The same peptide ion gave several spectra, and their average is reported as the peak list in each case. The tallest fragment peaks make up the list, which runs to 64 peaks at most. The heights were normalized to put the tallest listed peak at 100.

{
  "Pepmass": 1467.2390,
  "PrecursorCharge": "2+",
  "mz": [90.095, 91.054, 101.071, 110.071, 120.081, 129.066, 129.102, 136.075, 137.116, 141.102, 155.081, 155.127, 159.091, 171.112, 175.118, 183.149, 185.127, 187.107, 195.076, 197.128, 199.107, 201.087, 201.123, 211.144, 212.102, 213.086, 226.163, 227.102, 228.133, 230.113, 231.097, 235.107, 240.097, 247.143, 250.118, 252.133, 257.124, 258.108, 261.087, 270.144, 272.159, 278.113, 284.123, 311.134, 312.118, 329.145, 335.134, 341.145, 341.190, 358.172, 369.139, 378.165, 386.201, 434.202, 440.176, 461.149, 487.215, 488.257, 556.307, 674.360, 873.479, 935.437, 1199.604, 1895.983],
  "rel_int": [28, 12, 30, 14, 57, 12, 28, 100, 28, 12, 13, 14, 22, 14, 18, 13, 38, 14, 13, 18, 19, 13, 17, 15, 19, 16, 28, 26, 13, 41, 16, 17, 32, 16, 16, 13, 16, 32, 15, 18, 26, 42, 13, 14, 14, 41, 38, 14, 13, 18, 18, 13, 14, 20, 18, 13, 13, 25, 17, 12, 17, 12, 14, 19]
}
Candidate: TQQEAYVFAPATLSNIYYGFLAVNSR[Label:13C(6)15N(4)], 90%
Modifications: a heavy SILAC label on R26 | Bond coverage: 10 of 25 | Protein match: Putative acyl-CoA thioester hydrolase YbhC (ybhC, P46130) | Organism: Escherichia coli
What each peak is: 185.127: y1 | 272.159: y2 | 386.201: y3 | 556.307: y5 | 873.479: y8 | 1199.604: y10 | 1895.983: y17 | 230.113: b2 | 358.172: b3 | 487.215: b4 | 212.102: b2-H2O | 213.086: b2-NH3 | 341.145: b3-NH3 | 252.133: PAT-H2O internal | 270.144: PAT internal | 311.134: QEA-H2O internal | 329.145: QEA internal | 101.071: Imm-Q | 120.081: Imm-F | 136.075: Imm-Y

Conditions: Species of origin: Escherichia coli. The technique used to fragment the peptides was HCD.